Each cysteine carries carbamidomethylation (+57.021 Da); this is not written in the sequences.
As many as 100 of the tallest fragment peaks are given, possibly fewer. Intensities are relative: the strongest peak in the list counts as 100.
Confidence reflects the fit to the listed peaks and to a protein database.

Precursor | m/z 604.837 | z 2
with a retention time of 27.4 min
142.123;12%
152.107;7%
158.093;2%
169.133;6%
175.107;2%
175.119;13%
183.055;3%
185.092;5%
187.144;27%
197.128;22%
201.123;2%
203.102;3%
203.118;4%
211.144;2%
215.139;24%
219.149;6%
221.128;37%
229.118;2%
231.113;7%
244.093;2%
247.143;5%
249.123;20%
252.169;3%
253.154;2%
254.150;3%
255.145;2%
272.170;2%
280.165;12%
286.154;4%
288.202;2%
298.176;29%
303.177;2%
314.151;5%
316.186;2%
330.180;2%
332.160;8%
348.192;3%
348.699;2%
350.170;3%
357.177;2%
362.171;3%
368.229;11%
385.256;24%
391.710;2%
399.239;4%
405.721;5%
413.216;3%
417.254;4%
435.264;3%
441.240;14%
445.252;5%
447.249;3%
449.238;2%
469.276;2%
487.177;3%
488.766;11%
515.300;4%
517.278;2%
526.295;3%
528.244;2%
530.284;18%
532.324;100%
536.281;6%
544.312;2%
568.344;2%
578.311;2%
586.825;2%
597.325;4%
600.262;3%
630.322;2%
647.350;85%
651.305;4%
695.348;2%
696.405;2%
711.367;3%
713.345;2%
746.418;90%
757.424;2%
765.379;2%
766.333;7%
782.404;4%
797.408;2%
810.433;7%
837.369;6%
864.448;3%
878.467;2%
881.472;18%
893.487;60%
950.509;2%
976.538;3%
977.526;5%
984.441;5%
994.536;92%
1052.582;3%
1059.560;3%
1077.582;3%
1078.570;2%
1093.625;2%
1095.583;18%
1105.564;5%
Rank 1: LTTFVN[Deamidated]FPLR (0.99)
PTMs: deamidation on N6 | Chemical formula: C58H89N13O15 | Share of listed intensity explained: 73% | Backbone bonds with an ion: 9 of 9 | Protein match: Ubiquitin carboxyl-terminal hydrolase 2 (USP2, O75604) | Location: 515-524 | Organism: Homo sapiens
What each peak is: 158.09: y1-NH3, 175.11: TT-CO internal, 175.12: y1, 185.09: TT-H2O internal, 187.14: a2, 197.13: b2-H2O, 203.10: TT internal, 211.14: PL internal, 215.14: b2, 219.15: FV-CO internal, 221.13: TF-CO internal, 231.11: TF-H2O internal, 247.14: FV internal, 249.12: TF internal, 288.20: y2, 298.18: b3-H2O, 316.19: b3, 330.18: TFV-H2O internal, 332.16: TTF-H2O internal, 348.19: TFV internal, 350.17: TTF internal, 362.17: FVN[Deamidated] internal, 368.23: y3-NH3, 385.26: y3, 447.25: y7 2+, 449.24: TTFV internal, 488.77: y8-H2O 2+, 515.30: y4-NH3, 532.32: y4, 544.31: b5-H2O, 630.32: y5-NH3, 647.35: y5, 746.42: y6, 893.49: y7, 994.54: y8, 1095.58: y9

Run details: The specimen is from Homo sapiens. Protein amino groups acetylated, ubiquitin removed by USP2 catalytic core, freed lysine amines chemically tagged; ubiquitinated peptides isolated by COFRADIC fractionation; LC-MS/MS on Q Exactive. Sample conditions: run type: fraction series; strain: Jurkat; material: cell lysate; extract: ubiquitinated peptides (COFRADIC enrichment); method: Q Exactive. Enzyme used for proteolysis: trypsin. Precursor fragmentation: HCD.